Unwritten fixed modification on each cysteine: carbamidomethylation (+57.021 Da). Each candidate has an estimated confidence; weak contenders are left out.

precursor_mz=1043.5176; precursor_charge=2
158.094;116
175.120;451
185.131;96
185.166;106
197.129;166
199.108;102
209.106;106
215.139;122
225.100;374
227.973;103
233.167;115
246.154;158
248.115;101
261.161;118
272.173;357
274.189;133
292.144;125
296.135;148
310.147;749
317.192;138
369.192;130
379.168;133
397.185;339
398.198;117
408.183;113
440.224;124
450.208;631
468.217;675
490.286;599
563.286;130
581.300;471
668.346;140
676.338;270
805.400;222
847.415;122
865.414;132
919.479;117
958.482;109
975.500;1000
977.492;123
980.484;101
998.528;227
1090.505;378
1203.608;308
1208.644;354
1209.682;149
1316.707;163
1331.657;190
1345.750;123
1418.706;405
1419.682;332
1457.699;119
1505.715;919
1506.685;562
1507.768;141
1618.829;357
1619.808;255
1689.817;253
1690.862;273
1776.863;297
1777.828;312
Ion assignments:
175.120  y1+
246.154  y2+
490.286  y4+
676.338  y6+
805.400  y7+
975.500  y9+
1090.505  y10+
1203.608  y11+
1331.657  y12+
1418.706  y13+
1505.715  y14+
1618.829  y15+
1689.817  y16+
1776.863  y17+
310.147  b3+
397.185  b4+
468.217  b5+
581.300  b6+
668.346  b7+
158.094  y1-NH3+
958.482  y9-NH3+
292.144  b3-H2O+
379.168  b4-H2O+
450.208  b5-H2O+
563.286  b6-H2O+
865.414  b9-H2O+
440.224  a5+
225.100  int HS
296.135  int AHS
Ranked matches:
* TAHSAISSQLDGIEADLMAR, 0.99
Modifications: none
Calculated monoisotopic mass: 2085.0161 Da
Share of listed intensity explained: 65%
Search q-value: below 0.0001

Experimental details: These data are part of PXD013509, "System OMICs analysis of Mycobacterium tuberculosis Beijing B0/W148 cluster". The sample was sourced from Mycobacterium tuberculosis. Sample conditions: material: cells; medium: Middlebrook 7H9 with OADC; extract: whole-cell lysate, in-gel trypsin digest. Proteolysis was carried out with trypsin. The peptides were measured on Q Exactive.